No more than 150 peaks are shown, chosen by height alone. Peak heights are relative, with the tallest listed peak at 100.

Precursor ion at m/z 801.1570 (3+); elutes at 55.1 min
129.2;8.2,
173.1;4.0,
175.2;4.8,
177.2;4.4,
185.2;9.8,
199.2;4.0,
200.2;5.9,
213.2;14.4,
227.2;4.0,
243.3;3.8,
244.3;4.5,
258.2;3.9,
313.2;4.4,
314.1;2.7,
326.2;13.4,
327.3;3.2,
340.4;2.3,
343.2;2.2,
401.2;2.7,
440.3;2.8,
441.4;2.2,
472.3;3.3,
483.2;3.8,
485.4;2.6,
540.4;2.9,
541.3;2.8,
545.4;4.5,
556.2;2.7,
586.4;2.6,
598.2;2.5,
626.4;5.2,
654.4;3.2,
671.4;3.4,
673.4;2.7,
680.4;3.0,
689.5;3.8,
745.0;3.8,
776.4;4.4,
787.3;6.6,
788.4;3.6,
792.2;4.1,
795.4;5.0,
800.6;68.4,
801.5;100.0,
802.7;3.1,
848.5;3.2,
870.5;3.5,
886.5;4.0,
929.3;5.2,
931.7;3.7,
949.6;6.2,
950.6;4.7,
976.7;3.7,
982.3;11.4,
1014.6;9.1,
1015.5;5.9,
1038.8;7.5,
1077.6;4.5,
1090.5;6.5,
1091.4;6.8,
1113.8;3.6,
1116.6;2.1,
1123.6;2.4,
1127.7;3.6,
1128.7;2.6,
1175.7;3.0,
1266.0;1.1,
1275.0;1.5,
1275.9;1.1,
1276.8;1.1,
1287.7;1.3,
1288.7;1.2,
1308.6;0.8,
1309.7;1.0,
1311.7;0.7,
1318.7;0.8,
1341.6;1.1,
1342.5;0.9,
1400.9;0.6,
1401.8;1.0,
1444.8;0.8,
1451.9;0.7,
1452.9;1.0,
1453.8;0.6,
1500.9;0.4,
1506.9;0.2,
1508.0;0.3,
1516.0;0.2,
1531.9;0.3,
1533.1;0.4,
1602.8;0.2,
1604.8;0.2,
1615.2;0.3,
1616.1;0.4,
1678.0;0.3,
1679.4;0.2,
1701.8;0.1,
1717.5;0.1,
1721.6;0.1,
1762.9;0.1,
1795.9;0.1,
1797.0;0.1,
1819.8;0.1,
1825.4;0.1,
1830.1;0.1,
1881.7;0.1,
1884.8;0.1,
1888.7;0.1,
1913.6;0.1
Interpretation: VLLLTGKPKPAGVLGAVNKPLSATG
Reliability: 99%
Runners-up: none close
Modifications: none
Molecular formula: C110H193N29O30
Cleavages seen: 16 of 24
From protein: Sister chromatid cohesion protein PDS5 homolog A (PDS5A, Q29RF7)
Location: 1128-1152
Species: Homo sapiens
Measured neutral mass: 2400.449 Da
Fragment ions: b2 (213.2), b3 (326.2), y21++ (982.3), a2 (185.2), y11 (1014.6), y22++ (1038.8), y8 (787.3), y11 isotope (1015.5), b19++ (929.3), precursor-H2O+++ (795.4), y6 (545.4), b22++ (1077.6), y2 (177.2), b24+++ (776.4), y9 (886.5), y20++ (931.7), y12 (1127.7), y8 isotope (788.4), b12 (1175.7), b5 (540.4), y7 (673.4), y12 isotope (1128.7), b13 (1275.0), b13 isotope (1275.9), b15 (1444.8), y16 (1451.9), b17 isotope (1616.1), b17 (1615.2), b16 (1516.0)

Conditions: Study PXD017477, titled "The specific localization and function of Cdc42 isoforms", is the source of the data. The sample under study is from Homo sapiens. Sample details: strain: HEK; material: cell lysate; extract: GFP-Trap immunoprecipitation, on-bead trypsin/LysC digest; time: 2 days after transfection. Digestion was done with trypsin. Recorded with HCD fragmentation (instrument: Orbitrap Fusion). The fragment scans are low resolution (about ±0.5 m/z).